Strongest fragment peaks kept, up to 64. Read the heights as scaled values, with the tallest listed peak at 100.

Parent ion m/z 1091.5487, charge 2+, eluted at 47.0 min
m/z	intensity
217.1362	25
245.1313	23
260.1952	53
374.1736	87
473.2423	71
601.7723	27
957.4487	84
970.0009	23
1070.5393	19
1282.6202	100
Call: MIEVLGEKPDLPEGPSDDLK (45%) or MIEVLGEKPDLPEGPSDDIK (45%)
Leucine and isoleucine cannot be told apart here.
Labelled peaks for the first candidate: 260.20 [y2], 957.45 [y9], 1070.54 [y10], 1282.62 [y12], 245.13 [b2], 374.17 [b3], 473.24 [b4], 217.14 [a2]

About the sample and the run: Biological source: Xenopus laevis. Protein cleavage by trypsin. Spectrometer: Q Exactive Plus.